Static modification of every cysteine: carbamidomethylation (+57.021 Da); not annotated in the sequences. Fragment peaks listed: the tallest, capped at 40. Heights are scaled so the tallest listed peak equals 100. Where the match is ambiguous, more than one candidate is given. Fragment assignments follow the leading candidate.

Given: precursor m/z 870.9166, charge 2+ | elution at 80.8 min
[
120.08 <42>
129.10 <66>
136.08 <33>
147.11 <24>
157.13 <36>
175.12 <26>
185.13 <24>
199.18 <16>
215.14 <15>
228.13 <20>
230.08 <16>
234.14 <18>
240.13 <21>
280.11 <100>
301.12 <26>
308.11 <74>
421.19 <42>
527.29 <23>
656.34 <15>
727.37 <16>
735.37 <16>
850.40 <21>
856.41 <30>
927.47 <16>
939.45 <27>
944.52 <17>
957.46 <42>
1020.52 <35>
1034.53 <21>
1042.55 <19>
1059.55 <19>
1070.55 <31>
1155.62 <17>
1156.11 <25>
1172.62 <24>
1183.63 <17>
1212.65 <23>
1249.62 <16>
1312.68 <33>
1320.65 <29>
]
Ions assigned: a2 (280.11), b2 (308.11), y1-H2O (129.10), b3 (421.19), Imm-F (120.08), y12 (1320.65), y1 (147.11), y9 (1034.53), y7 (850.40), y2 (234.14), y11 (1249.62), y6 (735.37)
Candidates:
1) CFIASQAIDCLLDSK: 99%
Modified residues: only the fixed ones | Error: -2.1 ppm | Intensity explained: 42% | Cleavages seen: 8 of 14 | Protein: Translocation protein SEC62 (DPMN_123910, A0A9D4JRQ6) | Observed mass: 1739.819 Da
Another precursor seems to contribute: RAALDEAETILEKIDSLHLEFAK (3+, m/z 871.47): b5 (527.29), b6 (656.34), b7 (727.37), b8 (856.41), y8 (944.52), b9 (957.46), y9 (1059.55), b10 (1070.55), b11 (1183.63), b12 (1312.68)

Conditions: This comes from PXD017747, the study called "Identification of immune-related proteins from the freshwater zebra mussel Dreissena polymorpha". organism=Dreissena polymorpha. The protein sample was treated with trypsin for digestion. Instrument = Q Exactive HF.